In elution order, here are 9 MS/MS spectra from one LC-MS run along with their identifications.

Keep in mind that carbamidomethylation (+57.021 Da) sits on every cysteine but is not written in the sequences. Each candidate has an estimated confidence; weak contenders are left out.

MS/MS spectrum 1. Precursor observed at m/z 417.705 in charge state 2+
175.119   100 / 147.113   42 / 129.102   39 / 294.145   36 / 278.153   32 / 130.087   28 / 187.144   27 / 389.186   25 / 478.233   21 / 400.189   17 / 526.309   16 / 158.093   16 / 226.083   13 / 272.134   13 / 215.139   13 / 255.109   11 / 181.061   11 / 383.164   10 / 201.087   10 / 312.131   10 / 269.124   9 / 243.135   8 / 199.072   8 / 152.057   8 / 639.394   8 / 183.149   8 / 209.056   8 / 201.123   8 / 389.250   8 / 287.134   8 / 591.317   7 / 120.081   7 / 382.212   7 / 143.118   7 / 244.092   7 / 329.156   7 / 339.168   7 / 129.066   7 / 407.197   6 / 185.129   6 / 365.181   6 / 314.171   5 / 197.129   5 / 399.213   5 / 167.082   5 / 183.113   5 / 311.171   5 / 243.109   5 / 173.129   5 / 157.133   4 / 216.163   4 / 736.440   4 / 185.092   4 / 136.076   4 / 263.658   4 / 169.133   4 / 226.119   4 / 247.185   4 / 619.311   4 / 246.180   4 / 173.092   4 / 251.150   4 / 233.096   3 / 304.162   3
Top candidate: ENLAEMK
Confidence in the match: firm
Molecular formula: C34H59N9O13S; Share of listed intensity explained: 31%; Bond coverage: 5 of 6; Protein's organism: Proteus mirabilis; Order not fixed by the main ion series: E1-N2
Fragment assignments:
129.102: y1-H2O
130.087: y1-NH3
147.113: y1
226.083: b2-H2O
244.092: b2
278.153: y2
314.171: internal LAE
339.168: b3-H2O
389.186: y3-H2O
407.197: y3
478.233: y4
591.317: y5

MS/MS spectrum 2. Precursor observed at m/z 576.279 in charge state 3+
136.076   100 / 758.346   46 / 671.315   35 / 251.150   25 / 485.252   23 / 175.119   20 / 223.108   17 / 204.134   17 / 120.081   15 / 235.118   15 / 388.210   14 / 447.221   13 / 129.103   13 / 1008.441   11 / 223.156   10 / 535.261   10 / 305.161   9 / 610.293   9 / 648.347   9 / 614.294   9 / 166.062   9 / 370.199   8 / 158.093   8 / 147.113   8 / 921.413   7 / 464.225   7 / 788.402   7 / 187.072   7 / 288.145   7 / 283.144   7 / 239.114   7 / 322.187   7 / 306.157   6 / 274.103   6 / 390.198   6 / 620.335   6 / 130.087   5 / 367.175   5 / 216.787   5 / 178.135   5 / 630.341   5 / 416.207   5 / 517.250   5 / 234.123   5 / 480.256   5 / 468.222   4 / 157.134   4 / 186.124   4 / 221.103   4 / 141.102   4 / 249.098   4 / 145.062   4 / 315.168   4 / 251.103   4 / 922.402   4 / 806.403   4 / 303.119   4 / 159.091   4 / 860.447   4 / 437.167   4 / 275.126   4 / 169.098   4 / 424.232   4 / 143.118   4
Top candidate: APHTQLASYSGEYFR
Confidence in the match: firm
Molecular formula: C78H111N21O24; Share of listed intensity explained: 67%; Bond coverage: 12 of 14; Protein's organism: Proteus mirabilis; Order not fixed by the main ion series: A1-P2, T4-Q5
Fragment assignments:
120.081: Imm-F
136.076: Imm-Y
141.102: a2
145.062: internal SG
158.093: y1-NH3
169.098: b2
175.119: y1
187.072: internal GE
221.103: internal HT-H2O
223.108: internal SY-CO
235.118: internal PH
239.114: internal HT
251.103: internal SY
274.103: internal SGE
288.145: b3-H2O
305.161: y2-NH3
306.157: b3
322.187: y2
367.175: internal HTQ
437.167: internal YSGE
464.225: internal PHTQ
468.222: y3-NH3
480.256: internal HTQL
485.252: y3
517.250: b5-H2O
535.261: b5
614.294: y4
630.341: b6-H2O
648.347: b6
671.315: y5
758.346: y6
788.402: b8-H2O
921.413: y7
1008.441: y8
Apparently also in the isolation window: LHHIMLDIHHACVNYGGEGK, charge 4, m/z 576.03; its peaks: y1 147.113, y2 204.134, b2 251.150, b3 388.210, y4 390.198, y5 447.221, b7 860.447

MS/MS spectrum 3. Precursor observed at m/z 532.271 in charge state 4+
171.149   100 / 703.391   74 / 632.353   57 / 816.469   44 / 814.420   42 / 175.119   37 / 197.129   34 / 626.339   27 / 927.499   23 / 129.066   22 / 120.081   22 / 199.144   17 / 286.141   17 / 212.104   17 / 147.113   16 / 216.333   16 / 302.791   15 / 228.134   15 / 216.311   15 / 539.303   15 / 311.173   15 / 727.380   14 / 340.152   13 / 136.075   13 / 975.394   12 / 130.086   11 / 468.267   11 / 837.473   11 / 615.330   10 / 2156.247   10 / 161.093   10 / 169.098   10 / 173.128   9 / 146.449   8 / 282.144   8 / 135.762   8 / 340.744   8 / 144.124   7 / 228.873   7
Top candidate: VVVDCAHGATYHIAPNVFR
Confidence in the match: good
Molecular formula: C95H144N28O26S; Share of listed intensity explained: 53%; Bond coverage: 5 of 18; Protein's organism: Proteus mirabilis; Order not fixed by the main ion series: V3-H12, P15-F18
Fragment assignments:
120.081: Imm-F
129.066: internal GA
136.075: Imm-Y
169.098: internal AP
171.149: a2
175.119: y1
199.144: b2
212.104: internal PN
311.173: internal PNV
615.330: y5-NH3
632.353: y5
703.391: y6
816.469: y7

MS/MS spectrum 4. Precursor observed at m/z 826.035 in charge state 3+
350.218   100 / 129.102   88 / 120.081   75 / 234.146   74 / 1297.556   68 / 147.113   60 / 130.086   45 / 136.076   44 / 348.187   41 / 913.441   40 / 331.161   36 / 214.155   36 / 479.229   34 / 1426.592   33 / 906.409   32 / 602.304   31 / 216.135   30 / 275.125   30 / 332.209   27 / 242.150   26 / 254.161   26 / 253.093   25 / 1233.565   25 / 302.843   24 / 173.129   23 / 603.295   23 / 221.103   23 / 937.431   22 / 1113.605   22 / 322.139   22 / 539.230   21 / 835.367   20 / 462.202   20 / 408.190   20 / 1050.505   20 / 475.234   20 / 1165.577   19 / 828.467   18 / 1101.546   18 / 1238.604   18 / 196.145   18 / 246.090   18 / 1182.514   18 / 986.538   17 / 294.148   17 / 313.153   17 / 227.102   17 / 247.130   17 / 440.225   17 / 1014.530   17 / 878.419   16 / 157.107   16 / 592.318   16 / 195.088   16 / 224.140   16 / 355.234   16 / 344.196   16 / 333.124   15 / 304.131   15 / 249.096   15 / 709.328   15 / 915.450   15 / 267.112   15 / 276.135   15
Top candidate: RPGEYMTAFEDEHGTYIMNSK
Confidence in the match: firm
Molecular formula: C107H158N28O36S2; Share of listed intensity explained: 54%; Bond coverage: 14 of 20; Protein's organism: Proteus mirabilis; Order not fixed by the main ion series: R1-P2, G3-E4, M6-T7, F9-E10, G14-Y16
Fragment assignments:
120.081: Imm-F
129.102: y1-H2O
130.086: y1-NH3
136.076: Imm-Y
147.113: y1
195.088: internal HG
216.135: y2-H2O
234.146: y2
246.090: internal MN
254.161: b2
304.131: internal MTA
322.139: internal GTY
331.161: y3-NH3
333.124: internal MNS
348.187: y3
440.225: b4
462.202: y4-NH3
479.229: y4
592.318: y5
603.295: b5
835.367: b7
878.419: a8
906.409: b8
913.441: y8
1050.505: y9
1182.514: b10
1297.556: b11
1426.592: b12
Apparently also in the isolation window: LVHHDIIDAVMNM[Oxidation]K, charge 2, m/z 826.42; its peaks: y2 294.148, b3 350.218, y3 408.190, y4 539.230, b5 602.304, b7 828.467, b9 1014.530, b10 1113.605

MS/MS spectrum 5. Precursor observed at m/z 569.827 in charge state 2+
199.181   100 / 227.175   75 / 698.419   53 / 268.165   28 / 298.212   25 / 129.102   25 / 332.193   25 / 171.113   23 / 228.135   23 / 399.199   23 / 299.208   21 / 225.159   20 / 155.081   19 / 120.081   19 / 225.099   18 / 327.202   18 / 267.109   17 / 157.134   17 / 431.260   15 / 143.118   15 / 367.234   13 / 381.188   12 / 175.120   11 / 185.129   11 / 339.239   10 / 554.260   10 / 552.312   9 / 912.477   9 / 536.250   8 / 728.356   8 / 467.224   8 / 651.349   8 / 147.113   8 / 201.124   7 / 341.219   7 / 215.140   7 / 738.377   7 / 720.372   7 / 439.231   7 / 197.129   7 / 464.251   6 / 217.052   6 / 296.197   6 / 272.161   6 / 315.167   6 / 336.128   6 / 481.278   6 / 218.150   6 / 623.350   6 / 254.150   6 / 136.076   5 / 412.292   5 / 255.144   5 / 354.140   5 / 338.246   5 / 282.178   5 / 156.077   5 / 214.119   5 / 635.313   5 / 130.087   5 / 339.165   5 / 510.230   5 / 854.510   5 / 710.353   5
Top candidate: LLAISLEHSVG
Confidence in the match: good
Molecular formula: C51H87N13O16; Share of listed intensity explained: 33%; Bond coverage: 4 of 10; Protein's organism: Proteus mirabilis; Order not fixed by the main ion series: S5-E7, H8-G11
Fragment assignments:
199.181: a2
227.175: b2
254.150: internal AIS-H2O
272.161: internal AIS
298.212: b3
336.128: internal EHS-H2O
354.140: internal EHS
381.188: y4-H2O
399.199: y4
467.224: internal SLEH
510.230: y5-H2O
728.356: y7
912.477: y9
Apparently also in the isolation window: IGIGVPGIVNAK, charge 2, m/z 569.35; its peaks: y1 147.113, b2 171.113, y2 218.150, y3 332.193, b4 341.219, y4 431.260, y7 698.419, y9 854.510

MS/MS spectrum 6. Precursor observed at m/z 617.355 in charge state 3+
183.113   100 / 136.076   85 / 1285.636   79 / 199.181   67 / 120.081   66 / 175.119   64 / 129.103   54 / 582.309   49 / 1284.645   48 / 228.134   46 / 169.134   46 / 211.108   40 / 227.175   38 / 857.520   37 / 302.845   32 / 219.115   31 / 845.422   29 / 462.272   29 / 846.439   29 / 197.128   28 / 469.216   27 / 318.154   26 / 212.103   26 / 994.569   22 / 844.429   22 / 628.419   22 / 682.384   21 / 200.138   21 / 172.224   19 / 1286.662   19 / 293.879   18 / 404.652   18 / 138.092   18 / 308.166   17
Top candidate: IIVSGTIGDHGATILNLR
Confidence in the match: good
Molecular formula: C81H140N24O25; Share of listed intensity explained: 19%; Bond coverage: 5 of 17; Protein's organism: Proteus mirabilis; Order not fixed by the main ion series: V3-D9, G11-T13, I14-L17
Fragment assignments:
175.119: y1
199.181: a2
227.175: b2
628.419: y5
857.520: y8
994.569: y9

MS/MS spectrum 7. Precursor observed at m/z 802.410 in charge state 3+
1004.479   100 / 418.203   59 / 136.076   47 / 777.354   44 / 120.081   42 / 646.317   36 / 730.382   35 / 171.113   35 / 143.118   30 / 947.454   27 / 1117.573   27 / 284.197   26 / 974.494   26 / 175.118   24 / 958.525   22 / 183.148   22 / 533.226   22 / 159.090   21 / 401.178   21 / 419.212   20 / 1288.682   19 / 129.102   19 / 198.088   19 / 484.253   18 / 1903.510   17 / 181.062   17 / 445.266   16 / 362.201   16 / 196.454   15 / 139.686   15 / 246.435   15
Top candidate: LPPHSLEAEQSVLGGLMIDNER
Confidence in the match: good
Molecular formula: C103H169N29O35S; Share of listed intensity explained: 54%; Bond coverage: 9 of 21; Protein's organism: Proteus mirabilis; Order not fixed by the main ion series: L1-E9, Q10-V12, G15-L16, N20-E21
Fragment assignments:
143.118: internal LG-CO
171.113: internal LG
175.118: y1
183.148: a2
401.178: y3-NH3
418.203: y3
533.226: y4
646.317: y5
777.354: y6
947.454: y8
974.494: b9
1004.479: y9
1117.573: y10

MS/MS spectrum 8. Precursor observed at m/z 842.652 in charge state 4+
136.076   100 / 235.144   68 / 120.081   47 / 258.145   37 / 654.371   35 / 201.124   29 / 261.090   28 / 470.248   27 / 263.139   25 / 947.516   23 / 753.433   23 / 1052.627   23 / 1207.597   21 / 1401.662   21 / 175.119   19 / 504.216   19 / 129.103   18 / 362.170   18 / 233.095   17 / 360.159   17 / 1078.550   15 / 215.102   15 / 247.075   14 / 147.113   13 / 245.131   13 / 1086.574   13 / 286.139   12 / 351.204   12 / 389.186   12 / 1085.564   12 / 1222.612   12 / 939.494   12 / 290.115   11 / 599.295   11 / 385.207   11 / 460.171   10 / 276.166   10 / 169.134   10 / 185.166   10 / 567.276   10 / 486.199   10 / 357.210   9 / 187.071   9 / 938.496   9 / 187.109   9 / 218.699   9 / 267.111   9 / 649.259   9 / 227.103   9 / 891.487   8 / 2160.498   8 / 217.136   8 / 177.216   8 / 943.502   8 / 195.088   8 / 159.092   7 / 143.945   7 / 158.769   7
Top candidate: VYSGLMDIMTDNEVEGVLGHEMGHVALGHTR
Confidence in the match: good
Molecular formula: C143H227N41O47S3; Share of listed intensity explained: 57%; Bond coverage: 10 of 30; Protein's organism: Proteus mirabilis; Order not fixed by the main ion series: V1-Y2, S3-L18, G19-H20, G23-H24, A26-L27, G28-H29
Fragment assignments:
136.076: Imm-Y
175.119: y1
187.071: internal EG
195.088: internal GH
233.095: internal MT
235.144: a2
245.131: b2-H2O
247.075: internal MD
258.145: internal SGL
261.090: internal EM
263.139: b2
267.111: internal HE
276.166: y2
286.139: internal VEG
360.159: internal LMD
385.207: internal VEGV
389.186: b4-H2O
470.248: y4
654.371: y6
753.433: y7
947.516: y9
1078.550: y10
1207.597: y11
1401.662: y13

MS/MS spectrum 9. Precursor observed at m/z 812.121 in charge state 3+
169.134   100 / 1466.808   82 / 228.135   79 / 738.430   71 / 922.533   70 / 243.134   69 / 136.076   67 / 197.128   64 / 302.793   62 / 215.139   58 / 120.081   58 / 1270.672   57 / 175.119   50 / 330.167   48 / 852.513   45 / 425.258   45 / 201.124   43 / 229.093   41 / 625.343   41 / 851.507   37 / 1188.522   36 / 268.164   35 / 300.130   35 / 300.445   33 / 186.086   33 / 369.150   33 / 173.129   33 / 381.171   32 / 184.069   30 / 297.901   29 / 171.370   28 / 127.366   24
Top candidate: INNASIELLPVANYAILAEHLR
Confidence in the match: good
Molecular formula: C110H180N30O32; Share of listed intensity explained: 46%; Bond coverage: 9 of 21; Protein's organism: Proteus mirabilis; Order not fixed by the main ion series: I1-N2, N3-L9, P10-V11, A12-Y14, A18-E19, H20-L21
Fragment assignments:
136.076: Imm-Y
175.119: y1
228.135: b2
268.164: internal PVA
300.130: internal NNA
330.167: internal SIE
425.258: y3
625.343: y5
738.430: y6
851.507: y7
922.533: y8
1270.672: y11
1466.808: y13

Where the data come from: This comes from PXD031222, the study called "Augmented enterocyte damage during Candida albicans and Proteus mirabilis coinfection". The study covers Candida albicans and Proteus mirabilis HI4320. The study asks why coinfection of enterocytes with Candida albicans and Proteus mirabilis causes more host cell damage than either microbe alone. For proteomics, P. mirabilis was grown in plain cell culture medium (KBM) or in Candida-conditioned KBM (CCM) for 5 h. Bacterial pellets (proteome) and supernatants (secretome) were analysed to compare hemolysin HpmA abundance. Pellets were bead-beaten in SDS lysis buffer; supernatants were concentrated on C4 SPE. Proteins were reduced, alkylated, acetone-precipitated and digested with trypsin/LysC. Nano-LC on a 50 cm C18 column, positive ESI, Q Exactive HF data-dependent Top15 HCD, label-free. Experimental condition: strain: HI4320; medium: KBM cell culture medium; treatment: none (unconditioned medium); time: 5 h. The enzyme used for digestion was trypsin. MS instrument: Q Exactive HF.